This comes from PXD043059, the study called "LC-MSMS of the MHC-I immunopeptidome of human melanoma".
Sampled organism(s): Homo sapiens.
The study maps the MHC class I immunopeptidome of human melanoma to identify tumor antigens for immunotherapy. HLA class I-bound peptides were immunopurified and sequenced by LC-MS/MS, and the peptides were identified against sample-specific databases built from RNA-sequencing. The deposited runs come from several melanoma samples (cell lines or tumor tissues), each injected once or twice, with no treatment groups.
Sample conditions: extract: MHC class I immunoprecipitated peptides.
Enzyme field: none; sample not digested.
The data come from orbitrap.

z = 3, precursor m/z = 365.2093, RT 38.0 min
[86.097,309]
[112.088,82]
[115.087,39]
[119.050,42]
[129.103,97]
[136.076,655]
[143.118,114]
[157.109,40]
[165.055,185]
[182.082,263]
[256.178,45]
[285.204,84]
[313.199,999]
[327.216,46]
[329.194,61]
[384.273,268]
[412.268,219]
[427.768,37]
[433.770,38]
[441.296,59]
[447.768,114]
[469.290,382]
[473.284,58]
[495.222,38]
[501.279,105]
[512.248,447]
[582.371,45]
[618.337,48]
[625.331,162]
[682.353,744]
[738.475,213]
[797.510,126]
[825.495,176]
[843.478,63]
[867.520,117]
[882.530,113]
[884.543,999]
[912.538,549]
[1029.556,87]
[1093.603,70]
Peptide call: RVGVGIRSSY
Confidence in the match: almost certain
Alternatives: none found
PTMs: none; Theoretical neutral mass: 1092.6040 Da; Intensity explained: 81%; Measured neutral mass: 1092.606 Da; Order not fixed by the main ion series: R1-V2
Matched peaks:
[86.097,309] = Imm-L/I
[112.088,82] = Imm-R-NH3
[115.087,39] = ?
[119.050,42] = ?
[129.103,97] = ?
[136.076,655] = Imm-Y
[143.118,114] = ?
[157.109,40] = ?
[165.055,185] = ?
[182.082,263] = y1
[256.178,45] = b2
[285.204,84] = a3
[313.199,999] = b3
[327.216,46] = internal GIR
[329.194,61] = ?
[384.273,268] = a4
[412.268,219] = b4
[427.768,37] = ?
[433.770,38] = ?
[441.296,59] = a5
[447.768,114] = b9-H2O++
[469.290,382] = b5
[473.284,58] = ?
[495.222,38] = y4-NH3
[501.279,105] = ?
[512.248,447] = y4
[582.371,45] = b6
[618.337,48] = ?
[625.331,162] = y5
[682.353,744] = y6
[738.475,213] = b7
[797.510,126] = ?
[825.495,176] = ?
[843.478,63] = ?
[867.520,117] = ?
[882.530,113] = ?
[884.543,999] = a9
[912.538,549] = b9
[1029.556,87] = ?
[1093.603,70] = ?